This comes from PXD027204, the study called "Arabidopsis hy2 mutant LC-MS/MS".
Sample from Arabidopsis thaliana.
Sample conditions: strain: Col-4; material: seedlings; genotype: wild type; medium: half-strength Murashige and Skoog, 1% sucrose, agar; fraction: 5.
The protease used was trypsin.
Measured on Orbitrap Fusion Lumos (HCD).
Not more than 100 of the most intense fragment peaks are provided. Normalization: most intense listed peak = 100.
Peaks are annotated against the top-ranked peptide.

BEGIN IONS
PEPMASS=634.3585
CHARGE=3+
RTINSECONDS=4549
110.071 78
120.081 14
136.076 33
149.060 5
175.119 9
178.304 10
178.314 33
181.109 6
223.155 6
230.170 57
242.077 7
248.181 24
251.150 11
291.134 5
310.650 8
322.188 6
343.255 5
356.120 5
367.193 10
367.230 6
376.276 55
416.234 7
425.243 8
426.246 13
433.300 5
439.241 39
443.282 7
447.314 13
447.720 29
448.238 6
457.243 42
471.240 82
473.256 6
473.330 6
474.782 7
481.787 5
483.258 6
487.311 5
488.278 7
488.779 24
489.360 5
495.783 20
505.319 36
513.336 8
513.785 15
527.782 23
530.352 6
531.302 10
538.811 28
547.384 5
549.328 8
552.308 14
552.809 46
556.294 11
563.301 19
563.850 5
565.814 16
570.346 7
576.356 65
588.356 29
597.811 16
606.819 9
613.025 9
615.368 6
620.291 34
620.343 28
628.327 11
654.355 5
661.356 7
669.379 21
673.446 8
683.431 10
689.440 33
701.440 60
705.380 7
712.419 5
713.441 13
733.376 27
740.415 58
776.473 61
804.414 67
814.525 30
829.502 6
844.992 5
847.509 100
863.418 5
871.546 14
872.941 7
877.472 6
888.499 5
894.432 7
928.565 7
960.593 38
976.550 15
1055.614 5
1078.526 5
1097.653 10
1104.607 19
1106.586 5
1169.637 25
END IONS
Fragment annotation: 376.276 y1, 505.319 y2, 576.356 y3, 689.440 y4, 776.473 y5, 847.509 y6, 960.593 y7, 1097.653 y8, 549.328 y8++, 416.234 b2, 473.256 b3, 620.291 b4, 733.376 b5, 804.414 b6, 471.240 b7++, 527.782 b8++, 563.301 b9++, 606.819 b10++, 487.311 y2-H2O, 829.502 y6-H2O, 556.294 b4-CH4SO, 669.379 b5-CH4SO, 740.415 b6-CH4SO, 877.472 b7-CH4SO, 597.811 b10-H2O++, 654.355 b11-H2O++, 705.380 a5, 613.025 parent-CH4SO+++, 223.155 HL-CO internal, 251.150 HL internal, 322.188 IAH internal, 110.071 Imm-H, 230.170 tag ion
Interpretation: (+229.16)-ADGM(+15.99)IAHLASLAEK(+229.16), secure, 99%
Formula: C77[13C]8H143N19[15N]2O25S | Precursor mass error: +2.3 ppm | Share of listed intensity explained: 52% | Bonds covered: 12 of 13 | Taxon: Arabidopsis thaliana | Observed mass: 1900.054 Da | Order not fixed by the main ion series: A1-D2